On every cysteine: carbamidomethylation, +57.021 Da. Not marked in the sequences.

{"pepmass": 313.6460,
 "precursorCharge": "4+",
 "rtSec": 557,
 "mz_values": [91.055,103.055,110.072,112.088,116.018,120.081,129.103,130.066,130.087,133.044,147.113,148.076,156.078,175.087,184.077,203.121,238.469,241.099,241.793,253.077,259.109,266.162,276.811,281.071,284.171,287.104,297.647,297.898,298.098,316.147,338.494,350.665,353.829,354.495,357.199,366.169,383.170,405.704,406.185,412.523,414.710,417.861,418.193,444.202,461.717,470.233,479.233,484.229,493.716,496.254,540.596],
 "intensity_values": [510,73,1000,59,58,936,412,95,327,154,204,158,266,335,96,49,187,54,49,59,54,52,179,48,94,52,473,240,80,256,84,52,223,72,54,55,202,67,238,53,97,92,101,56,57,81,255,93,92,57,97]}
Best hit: M[Oxidation]FEDRLCHK - very strong
Calculated monoisotopic mass: 1250.5536 Da
Precursor mass error: +1.0 ppm
Protein match: Glutathione S-transferase class-mu 26 kDa isozyme (P08515)
Position in protein: 132-140
Taxon: Schistosoma japonicum
Residues the ladder does not order: M1-F2, R5-L6
Peak annotations: immonium H 110.072, immonium F 120.081, precursor-CH4SO⁴⁺ 297.647, y1-H2O 129.103, y1-NH3 130.087, y7²⁺ 479.233, precursor-CH4SO⁴⁺ iso1 297.898, y1 147.113, y5³⁺ 238.469, y6³⁺ 276.811, immonium C(cam) 133.044, precursor³⁺ iso1 418.193, y6²⁺ 414.710, y2 284.171, precursor³⁺ 417.861, y7-H2O²⁺ 470.233, int. CH 298.098, y6-H2O²⁺ 405.704, immonium R-NH3 112.088, y3 444.202, y5²⁺ 357.199, y2-H2O 266.162

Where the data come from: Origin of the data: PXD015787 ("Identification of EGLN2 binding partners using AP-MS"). This one is from Homo sapiens. Conditions of this sample: material: cell lysate GST pull-down; extract: GST affinity purification, tryptic peptides. Protease for the digest: trypsin. Data were collected with HCD fragmentation on Q Exactive.